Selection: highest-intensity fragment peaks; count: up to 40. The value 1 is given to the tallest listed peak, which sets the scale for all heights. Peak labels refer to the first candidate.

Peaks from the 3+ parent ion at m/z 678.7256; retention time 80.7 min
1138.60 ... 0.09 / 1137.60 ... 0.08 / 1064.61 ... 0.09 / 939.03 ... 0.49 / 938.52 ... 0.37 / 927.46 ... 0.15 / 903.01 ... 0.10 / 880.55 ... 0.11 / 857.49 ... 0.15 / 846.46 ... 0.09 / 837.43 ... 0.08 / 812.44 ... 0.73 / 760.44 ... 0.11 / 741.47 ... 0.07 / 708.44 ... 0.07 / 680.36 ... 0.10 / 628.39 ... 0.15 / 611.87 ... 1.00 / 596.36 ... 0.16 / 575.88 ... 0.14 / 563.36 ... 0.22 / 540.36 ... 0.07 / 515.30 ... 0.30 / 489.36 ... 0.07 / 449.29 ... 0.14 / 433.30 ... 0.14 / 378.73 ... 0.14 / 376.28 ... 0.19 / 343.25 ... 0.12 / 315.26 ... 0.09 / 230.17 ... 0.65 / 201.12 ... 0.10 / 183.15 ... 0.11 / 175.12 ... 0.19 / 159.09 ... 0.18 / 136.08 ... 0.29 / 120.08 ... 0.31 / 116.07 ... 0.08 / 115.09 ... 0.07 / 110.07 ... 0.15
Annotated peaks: y1 (376.28); y2 (433.30); y3 (596.36); y5 (812.44); y6 (927.46); y8 (1137.60); y11++ (760.44); y13++ (846.46); b1 (343.25); b3 (515.30); b4 (628.39); b5 (741.47); b6++ (449.29); b9++ (611.87); b6-NH3 (880.55); a1 (315.26); imm(Y) (136.08); whole tag (230.17); y8 13C (1138.60)
Sequences that fit:
1. (tmt)-LGDILRPLN(deam)SEYGK(tmt)	high
Chemical formula: C86[13C]8H154N20[15N]2O27
Theoretical neutral mass: 2033.1563 Da
Bond coverage: 10 of 13
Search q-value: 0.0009
Precursor neutral mass: 2033.155 Da
Residues whose order the peaks leave open: G2-D3, P7-L8, S10-E11

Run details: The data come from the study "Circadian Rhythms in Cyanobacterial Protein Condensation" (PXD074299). Material from Synechococcus elongatus PCC 7942 = FACHB-805 was analysed. Experimental condition: strain: PCC 7942; time: dawn; extract: soluble supernatant fraction. Enzyme used for proteolysis: trypsin. Data were collected with HCD fragmentation on Orbitrap Fusion Lumos.